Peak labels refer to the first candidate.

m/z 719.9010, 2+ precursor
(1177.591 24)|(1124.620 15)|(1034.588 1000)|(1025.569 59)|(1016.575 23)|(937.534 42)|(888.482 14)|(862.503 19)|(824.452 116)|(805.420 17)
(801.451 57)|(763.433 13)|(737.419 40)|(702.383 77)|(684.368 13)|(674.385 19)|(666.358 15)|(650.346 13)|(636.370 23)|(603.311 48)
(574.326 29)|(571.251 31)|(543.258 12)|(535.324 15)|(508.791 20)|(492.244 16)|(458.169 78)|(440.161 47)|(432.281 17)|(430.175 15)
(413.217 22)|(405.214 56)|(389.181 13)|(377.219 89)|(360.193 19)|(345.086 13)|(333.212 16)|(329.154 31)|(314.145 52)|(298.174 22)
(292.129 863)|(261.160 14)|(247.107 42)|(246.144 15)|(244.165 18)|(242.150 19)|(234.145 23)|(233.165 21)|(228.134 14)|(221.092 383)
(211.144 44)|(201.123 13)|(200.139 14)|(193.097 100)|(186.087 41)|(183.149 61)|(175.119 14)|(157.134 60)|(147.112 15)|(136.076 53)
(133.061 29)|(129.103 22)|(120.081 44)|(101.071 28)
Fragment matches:
y1 +K	147.112
y2 +S	234.145
y3 +V	333.212
y4 +V	432.281
y6 +GF	636.370
y7 +T	737.419
y8 +S	824.452
y9 +L	937.534
y10 +P	1034.588
b2 +GY	221.092
b3 +A	292.129
b4 +I	405.214
b7 +PLS	702.383
y1-H2O	129.103
y10-H2O	1016.575
y10-H2O++	508.791
b7-H2O	684.368
a2	193.097
a4	377.219
a7	674.385
internal IP-CO	183.149
internal LS	201.123
internal IP	211.144
internal PLS	298.174
internal PLSTGF	603.311
immonium F	120.081
immonium Y	136.076
Peptide candidates:
- GYAIPLSTGFVVSK (99%)
Chemical formula: C68H107N15O19; Theoretical neutral mass: 1437.7868 Da; Precursor mass error: +0.5 ppm; Share of listed intensity explained: 77%; Backbone bonds with an ion: 11 of 13

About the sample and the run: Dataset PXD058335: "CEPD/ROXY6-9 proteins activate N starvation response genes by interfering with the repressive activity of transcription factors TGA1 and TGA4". organism=Arabidopsis thaliana. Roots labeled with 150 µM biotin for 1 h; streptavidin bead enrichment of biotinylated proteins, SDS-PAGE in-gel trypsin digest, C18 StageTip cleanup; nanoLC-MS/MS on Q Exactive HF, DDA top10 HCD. The sample was digested using trypsin. Acquired on Q Exactive HF. Fragment peaks have been charge-reduced to 1+ wherever their charge could be determined.